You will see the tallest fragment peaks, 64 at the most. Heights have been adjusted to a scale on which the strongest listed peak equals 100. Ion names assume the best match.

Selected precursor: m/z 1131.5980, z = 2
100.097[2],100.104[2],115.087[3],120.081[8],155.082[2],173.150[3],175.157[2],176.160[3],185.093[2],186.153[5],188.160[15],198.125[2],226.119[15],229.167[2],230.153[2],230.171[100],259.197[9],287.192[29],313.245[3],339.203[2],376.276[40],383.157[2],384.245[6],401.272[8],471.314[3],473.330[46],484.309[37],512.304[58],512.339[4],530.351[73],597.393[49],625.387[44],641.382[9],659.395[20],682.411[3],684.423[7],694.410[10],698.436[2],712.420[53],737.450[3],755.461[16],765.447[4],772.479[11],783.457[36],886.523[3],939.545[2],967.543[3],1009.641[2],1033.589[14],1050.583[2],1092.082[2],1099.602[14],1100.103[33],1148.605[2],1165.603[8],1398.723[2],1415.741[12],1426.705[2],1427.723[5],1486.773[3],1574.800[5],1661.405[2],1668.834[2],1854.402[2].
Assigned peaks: 376.276 is y1; 473.330 is y2; 530.351 is y3; 659.395 is y4; 772.479 is y5; 886.523 is y6; 1033.589 is y7; 287.192 is b1; 384.245 is b2; 512.304 is b3; 625.387 is b4; 712.420 is b5; 783.457 is b6; 967.543 is b8; 512.339 is y3-H2O; 641.382 is y4-H2O; 1415.741 is y11-CH4SO; 1486.773 is y12-CH4SO; 694.410 is b5-H2O; 765.447 is b6-H2O; 1050.583 is b9-CH4SO; 1165.603 is b10-CH4SO; 259.197 is a1; 484.309 is a3; 597.393 is a4; 684.423 is a5; 755.461 is a6; 939.545 is a8; 1099.602 is parent-CH4SO++; 155.082 is GP internal; 185.093 is PS internal; 198.125 is PQ-CO internal; 226.119 is PQ internal; 339.203 is PQI internal; 120.081 is immonium F; 230.171 is whole tag; 1100.103 is parent-CH4SO++ M+1
Candidates, best first:
1. [TMT6plex]-GPQISAPSM[Oxidation]DFNLEGPK[TMT6plex] | 0.99
Modifications: a TMT 6/10/11-plex tag on the N-terminus, oxidation on M9 and a TMT 6/10/11-plex tag on K17 | Chemical formula: C94[13C]8H162N22[15N]2O31S | Error: +2.1 ppm | Matched intensity: 90% | Cleavages seen: 14 of 16 | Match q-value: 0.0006 | Protein match: AHNAK nucleoprotein (Ahnak, E9Q616) | Precursor neutral mass: 2261.181 Da | Residues whose order the peaks leave open: P7-S8, M9-D10

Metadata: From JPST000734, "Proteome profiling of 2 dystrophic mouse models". Sampled organism(s): Mus musculus. The sample: strain: C57BL/6 background; material: tibialis anterior muscle; health: mixed: healthy and Duchenne muscular dystrophy models; time: 80 weeks of age; multiplexed genotypes: wild type, mdx, mdx52 (3 mice each); fraction: IEF fraction 44. enzyme=trypsin. The peptide ions were fragmented by HCD; the mass spectrometer was Q Exactive.